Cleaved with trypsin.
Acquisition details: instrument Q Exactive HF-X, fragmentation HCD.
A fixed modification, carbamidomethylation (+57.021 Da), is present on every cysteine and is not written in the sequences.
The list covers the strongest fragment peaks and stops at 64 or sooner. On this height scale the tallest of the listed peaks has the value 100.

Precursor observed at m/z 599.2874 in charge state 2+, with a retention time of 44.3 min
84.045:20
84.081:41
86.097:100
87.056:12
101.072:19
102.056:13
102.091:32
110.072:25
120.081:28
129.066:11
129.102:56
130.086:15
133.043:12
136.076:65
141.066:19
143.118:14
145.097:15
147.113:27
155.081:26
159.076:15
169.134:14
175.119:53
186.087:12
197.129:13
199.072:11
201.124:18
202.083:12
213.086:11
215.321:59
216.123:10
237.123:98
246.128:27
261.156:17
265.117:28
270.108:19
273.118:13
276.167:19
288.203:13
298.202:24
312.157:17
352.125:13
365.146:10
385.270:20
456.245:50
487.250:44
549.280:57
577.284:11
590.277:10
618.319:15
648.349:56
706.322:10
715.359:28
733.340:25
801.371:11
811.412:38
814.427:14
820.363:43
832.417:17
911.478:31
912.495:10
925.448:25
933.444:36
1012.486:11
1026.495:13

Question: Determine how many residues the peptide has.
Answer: It has 11 residues.

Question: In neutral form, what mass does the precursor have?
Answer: 1196.560 Da, found by subtracting 1.00728 from the m/z and multiplying the difference by 2.

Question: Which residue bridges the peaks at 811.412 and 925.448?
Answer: The spacing comes out at 114.036. That corresponds to asparagine (N), residue mass 114.043.

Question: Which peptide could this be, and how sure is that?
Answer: GGASNYVCLTR [99%]

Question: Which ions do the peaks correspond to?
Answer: 175.119 y(1), 276.167 y(2), 549.280 y(4), 648.349 y(5), 811.412 y(6), 925.448 y(7), 1012.486 y(8), 186.087 b(3), 273.118 b(4), 87.056 a(2), 590.277 prec-H2O 2+, 365.146 int. SNY, 86.097 imm L/I, 133.043 imm C(cam), 136.076 imm Y

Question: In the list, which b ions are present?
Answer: b3 and b4.